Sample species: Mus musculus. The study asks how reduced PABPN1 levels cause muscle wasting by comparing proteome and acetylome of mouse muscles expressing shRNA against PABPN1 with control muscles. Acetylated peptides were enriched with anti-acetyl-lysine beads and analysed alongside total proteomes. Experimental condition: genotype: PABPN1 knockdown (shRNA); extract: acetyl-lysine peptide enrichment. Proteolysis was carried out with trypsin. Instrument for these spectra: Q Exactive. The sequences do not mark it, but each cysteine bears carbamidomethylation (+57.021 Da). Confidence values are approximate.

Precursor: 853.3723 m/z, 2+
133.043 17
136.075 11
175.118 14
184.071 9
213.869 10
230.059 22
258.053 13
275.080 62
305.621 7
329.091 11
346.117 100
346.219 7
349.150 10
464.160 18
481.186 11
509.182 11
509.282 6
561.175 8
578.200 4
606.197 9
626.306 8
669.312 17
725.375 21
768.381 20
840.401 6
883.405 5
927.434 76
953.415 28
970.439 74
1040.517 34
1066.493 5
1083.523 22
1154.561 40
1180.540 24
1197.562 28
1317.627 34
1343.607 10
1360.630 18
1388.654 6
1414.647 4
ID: CNAYNISDVCYK[Carbamyl]R
Reliability: very likely, 90%
Modifications: carbamylation on K12 | Molecular formula: C70H108N22O24S2 | Error: -2.8 ppm | Explained intensity: 64% | Bond coverage: 11 of 12 | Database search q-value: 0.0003 | Taxon: Mus musculus | Order not fixed by the main ion series: C1-N2
Marked peaks:
133.043 → a(1)
136.075 → Imm-Y
175.118 → y(1)
258.053 → b(2)-NH3
275.080 → b(2)
329.091 → b(3)-NH3
346.117 → b(3)
346.219 → y(2)
349.150 → internal-NAY
481.186 → a(4)
509.182 → b(4)
509.282 → y(3)
606.197 → b(5)-NH3
669.312 → y(4)
768.381 → y(5)
883.405 → y(6)
953.415 → y(7)-NH3
970.439 → y(7)
1066.493 → y(8)-NH3
1083.523 → y(8)
1180.540 → y(9)-NH3
1197.562 → y(9)
1343.607 → y(10)-NH3
1360.630 → y(10)
1414.647 → y(11)-NH3